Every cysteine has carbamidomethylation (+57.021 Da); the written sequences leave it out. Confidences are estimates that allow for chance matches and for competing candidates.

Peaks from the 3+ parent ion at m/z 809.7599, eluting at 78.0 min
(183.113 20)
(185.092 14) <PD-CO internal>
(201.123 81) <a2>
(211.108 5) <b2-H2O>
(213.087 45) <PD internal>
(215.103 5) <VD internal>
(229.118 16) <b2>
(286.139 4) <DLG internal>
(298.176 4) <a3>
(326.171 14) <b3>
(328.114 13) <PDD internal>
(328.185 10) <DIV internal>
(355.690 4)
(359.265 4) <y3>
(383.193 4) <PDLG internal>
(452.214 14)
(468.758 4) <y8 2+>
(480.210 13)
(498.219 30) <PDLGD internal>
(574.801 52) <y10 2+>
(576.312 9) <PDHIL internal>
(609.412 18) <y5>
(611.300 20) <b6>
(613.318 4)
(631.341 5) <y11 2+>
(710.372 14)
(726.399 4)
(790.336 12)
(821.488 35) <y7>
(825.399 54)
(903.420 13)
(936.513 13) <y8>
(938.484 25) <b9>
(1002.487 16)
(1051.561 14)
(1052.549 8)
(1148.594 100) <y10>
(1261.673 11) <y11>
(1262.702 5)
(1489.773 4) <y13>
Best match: EVPDLGDIVDLLPDDPDHILVK - probable or EVPDGLDIVDLLPDDPDHILVK - outside chance
Formula: C109H175N25O37; Monoisotopic mass: 2426.2581 Da; Error: -0.1 ppm; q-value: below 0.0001; Protein's organism: Caulobacter vibrioides; Order not shown by the fragments: E1-V2, D4-G6, D7-V9, D10-L11, P13-D14, P16-D17, H18-I19, L20-K22

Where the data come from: The sample originates from Caulobacter vibrioides. Sample details: strain: NA1000 derivative; material: cells; extract: anti-FLAG co-immunoprecipitation after formaldehyde crosslinking. Digestion of the proteins employed trypsin. Recorded with HCD fragmentation (instrument: Q Exactive Plus).